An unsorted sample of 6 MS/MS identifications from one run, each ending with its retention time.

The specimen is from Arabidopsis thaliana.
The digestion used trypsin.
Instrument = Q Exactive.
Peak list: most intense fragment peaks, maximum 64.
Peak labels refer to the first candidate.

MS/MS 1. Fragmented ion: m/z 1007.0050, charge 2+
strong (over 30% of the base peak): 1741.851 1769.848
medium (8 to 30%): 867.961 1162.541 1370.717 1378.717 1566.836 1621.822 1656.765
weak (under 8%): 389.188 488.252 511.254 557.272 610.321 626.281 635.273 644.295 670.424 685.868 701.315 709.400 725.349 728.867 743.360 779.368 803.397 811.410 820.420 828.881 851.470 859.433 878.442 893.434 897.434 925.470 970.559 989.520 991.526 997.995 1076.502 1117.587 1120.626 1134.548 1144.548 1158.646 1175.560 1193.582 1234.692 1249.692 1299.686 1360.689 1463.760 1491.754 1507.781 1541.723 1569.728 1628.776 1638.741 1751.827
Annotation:
1769.848 → b14
1741.851 → a14
1656.765 → b13
1378.717 → y11
1162.541 → b9
1621.822 → y13
867.961 → y14(2+)
1751.827 → b14-H2O
997.995 → precursor-H2O(2+)
1249.692 → y10
1507.781 → y12
1569.728 → b12
1638.741 → b13-H2O
1541.723 → a12
851.470 → y7
511.254 → internal-YFSL
1134.548 → a9
1144.548 → b9-H2O
811.410 → y13(2+)
925.470 → y15(2+)
828.881 → b13(2+)
859.433 → y14-NH3(2+)
635.273 → b5
Sequences that fit:
- YDINEEELRPYFSLPK (prob. 0.99)
Looks chimeric with: EVDATQVPVEANVVPVPDSTSNVPVVEVK, charge 3, m/z 1006.53; its peaks: b7 743.360, y9 970.559, y11 1158.646, y13 1370.717, y15 1566.836
RT (min): 39.3

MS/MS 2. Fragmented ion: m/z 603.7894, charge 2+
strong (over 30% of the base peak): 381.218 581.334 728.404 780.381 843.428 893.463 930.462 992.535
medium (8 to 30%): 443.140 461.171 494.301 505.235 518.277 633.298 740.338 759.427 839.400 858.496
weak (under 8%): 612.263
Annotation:
930.462 → y8
381.218 → y3
728.404 → y6
581.334 → y5
843.428 → y7
494.301 → y4
461.171 → b4-H2O
Sequences that fit:
- EFSDFSISFK (prob. 0.99)
RT (min): 39.6

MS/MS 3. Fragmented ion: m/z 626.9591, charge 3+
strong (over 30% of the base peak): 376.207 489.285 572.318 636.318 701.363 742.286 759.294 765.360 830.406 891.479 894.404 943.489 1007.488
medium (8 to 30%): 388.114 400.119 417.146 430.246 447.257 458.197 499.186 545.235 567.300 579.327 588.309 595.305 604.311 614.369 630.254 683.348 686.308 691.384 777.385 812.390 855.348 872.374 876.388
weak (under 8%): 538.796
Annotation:
894.404 → y7
830.406 → y7-CH4SO
701.363 → y6-CH4SO
1007.488 → y8
943.489 → y8-CH4SO
765.360 → y6
489.285 → y4
759.294 → b6
636.318 → y5
572.318 → y5-CH4SO
872.374 → b7
855.348 → b7-NH3
876.388 → y7-H2O
417.146 → b3
630.254 → b5
Sequences that fit:
- WDDVNELLEEM[+15.9949]LSNR (prob. 0.99)
RT (min): 42.2

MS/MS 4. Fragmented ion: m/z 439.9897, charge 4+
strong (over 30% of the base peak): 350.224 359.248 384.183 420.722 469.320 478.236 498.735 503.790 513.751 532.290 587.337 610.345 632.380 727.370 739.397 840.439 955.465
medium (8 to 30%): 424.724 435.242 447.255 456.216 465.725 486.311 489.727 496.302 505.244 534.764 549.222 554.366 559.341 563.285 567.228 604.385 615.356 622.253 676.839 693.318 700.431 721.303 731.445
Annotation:
513.751 → y9(2+)
632.380 → b5
610.345 → y5
478.236 → y8(2+)
420.722 → y7(2+)
469.320 → b4
840.439 → y7
739.397 → y6
955.465 → y8
496.302 → y4
563.285 → y10(2+)
505.244 → y9-NH3(2+)
615.356 → b5-NH3
604.385 → a5
731.445 → b6
Sequences that fit:
- KNLLYVADTENHALR (prob. 0.99)
RT (min): 29.3

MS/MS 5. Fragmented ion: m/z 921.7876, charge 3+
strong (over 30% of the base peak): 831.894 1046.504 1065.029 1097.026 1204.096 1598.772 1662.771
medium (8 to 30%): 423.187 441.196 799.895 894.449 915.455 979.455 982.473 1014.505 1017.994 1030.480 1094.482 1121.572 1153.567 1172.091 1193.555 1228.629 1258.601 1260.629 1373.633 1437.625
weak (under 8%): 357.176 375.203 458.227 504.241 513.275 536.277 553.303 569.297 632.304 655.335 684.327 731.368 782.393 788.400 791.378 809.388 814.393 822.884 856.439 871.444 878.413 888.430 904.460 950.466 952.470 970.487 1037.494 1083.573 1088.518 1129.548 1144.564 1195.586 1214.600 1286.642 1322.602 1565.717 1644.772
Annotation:
1662.771 → y14
1097.026 → y20(2+)
1598.772 → y14-CH4SO
1204.096 → y22(2+)
1046.504 → y19(2+)
1065.029 → y20-CH4SO(2+)
831.894 → y14(2+)
915.455 → y8-CH4SO
1153.567 → y21(2+)
1172.091 → y22-CH4SO(2+)
1437.625 → y12
1260.629 → y23(2+)
1121.572 → y21-CH4SO(2+)
1094.482 → y9
799.895 → y14-CH4SO(2+)
979.455 → y8
982.473 → y17(2+)
1373.633 → y12-CH4SO
1014.505 → y19-CH4SO(2+)
1030.480 → y9-CH4SO
1193.555 → y10
441.196 → b4-NH3
1017.994 → y18(2+)
1258.601 → y11-CH4SO
1228.629 → y23-CH4SO(2+)
357.176 → b3
1322.602 → y11
1644.772 → y14-H2O
632.304 → y5
888.430 → y15(2+)
731.368 → y6
1088.518 → y20-NH3(2+)
1195.586 → y22-NH3(2+)
1565.717 → y13
1129.548 → y10-CH4SO
458.227 → b4
1083.573 → b11-H2O
878.413 → y7
553.303 → b5-H2O
970.487 → b10-H2O
822.884 → y14-H2O(2+)
1144.564 → y21-H2O(2+)
1037.494 → y19-H2O(2+)
684.327 → internal-PKDEVD
569.297 → internal-PKDEV
655.335 → b6-NH3
375.203 → y3
856.439 → y15-CH4SO(2+)
504.241 → y4
Sequences that fit:
- QDITITGASTLPKDEVDTM[+15.9949]VQEAER (prob. 0.99)
RT (min): 34.2

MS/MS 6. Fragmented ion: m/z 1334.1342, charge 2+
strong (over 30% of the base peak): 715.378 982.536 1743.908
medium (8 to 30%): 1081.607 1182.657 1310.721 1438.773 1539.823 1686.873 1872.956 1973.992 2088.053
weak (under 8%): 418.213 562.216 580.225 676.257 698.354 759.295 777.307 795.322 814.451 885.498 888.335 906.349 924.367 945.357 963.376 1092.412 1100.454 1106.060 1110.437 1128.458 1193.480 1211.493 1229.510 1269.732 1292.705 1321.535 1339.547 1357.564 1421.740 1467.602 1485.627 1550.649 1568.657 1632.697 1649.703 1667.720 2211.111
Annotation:
982.536 → y10
715.378 → y7
1743.908 → y17
1539.823 → y15
1872.956 → y18
1182.657 → y12
1973.992 → y19
1438.773 → y14
1310.721 → y13
2088.053 → y20
1081.607 → y11
1686.873 → y16
1667.720 → b15-H2O
1568.657 → b14-H2O
814.451 → y8
1110.437 → b10-H2O
777.307 → b7-H2O
1467.602 → b13-H2O
418.213 → y4
1211.493 → b11-H2O
906.349 → b8-H2O
1421.740 → y14-NH3
1292.705 → y13-H2O
963.376 → b9-H2O
1485.627 → b13
1128.458 → b10
1229.510 → b11
698.354 → y7-NH3
1339.547 → b12-H2O
1357.564 → b12
885.498 → y9
1100.454 → a10
562.216 → b5-H2O
580.225 → b5
795.322 → b7
676.257 → b6-H2O
924.367 → b8
Sequences that fit:
- EGTYENTEGFTQQTVPAVPTVGDAR (prob. 0.99)
RT (min): 36.1